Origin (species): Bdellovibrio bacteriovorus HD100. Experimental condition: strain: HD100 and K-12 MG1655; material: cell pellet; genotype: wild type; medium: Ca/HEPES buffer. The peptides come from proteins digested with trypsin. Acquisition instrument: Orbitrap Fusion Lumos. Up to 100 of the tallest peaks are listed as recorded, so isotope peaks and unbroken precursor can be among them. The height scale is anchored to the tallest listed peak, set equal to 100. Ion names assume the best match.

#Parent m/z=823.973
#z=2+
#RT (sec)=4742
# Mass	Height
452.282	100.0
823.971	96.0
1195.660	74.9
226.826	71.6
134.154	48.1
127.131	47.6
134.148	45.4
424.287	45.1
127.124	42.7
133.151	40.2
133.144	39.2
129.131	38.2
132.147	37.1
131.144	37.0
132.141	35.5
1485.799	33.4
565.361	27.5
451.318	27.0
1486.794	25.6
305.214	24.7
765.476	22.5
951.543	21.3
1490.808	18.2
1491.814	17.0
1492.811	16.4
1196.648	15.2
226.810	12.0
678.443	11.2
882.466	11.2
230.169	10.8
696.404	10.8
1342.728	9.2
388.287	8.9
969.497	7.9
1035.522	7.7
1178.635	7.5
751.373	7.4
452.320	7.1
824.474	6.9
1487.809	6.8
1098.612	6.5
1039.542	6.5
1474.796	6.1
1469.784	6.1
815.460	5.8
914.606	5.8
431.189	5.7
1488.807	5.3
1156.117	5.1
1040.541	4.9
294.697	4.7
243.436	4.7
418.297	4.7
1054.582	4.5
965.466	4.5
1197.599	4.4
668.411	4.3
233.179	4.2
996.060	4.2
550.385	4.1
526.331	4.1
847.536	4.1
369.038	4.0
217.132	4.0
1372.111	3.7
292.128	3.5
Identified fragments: 451.318 (y1 +K[+304.2071]); 565.361 (y2 +N); 678.443 (y3 +L); 765.476 (y4 +S); 951.543 (y6 +GE); 1098.612 (y7 +F); 1195.660 (y8 +P); 452.282 (b1 +[+304.2071]-F); 696.404 (b3 +PF); 882.466 (b5 +GE); 969.497 (b6 +S); 424.287 (a1); 668.411 (a3); 815.460 (prec-NH3²⁺); 823.971 (prec²⁺); 431.189 (PFGE internal); 305.214 (whole tag); 127.124 (tag reporter); 127.131 (tag reporter); 129.131 (tag reporter); 131.144 (tag reporter); 132.141 (tag reporter); 132.147 (tag reporter); 133.144 (tag reporter); 133.151 (tag reporter); 134.148 (tag reporter); 134.154 (tag reporter); 452.320 (y1 iso1); 824.474 (prec²⁺ iso1)
Call: [+304.2071]-FPFGESLNK[+304.2071] - 0.99
Calculated mass: 1645.9325 Da
Share of listed intensity explained: 71%
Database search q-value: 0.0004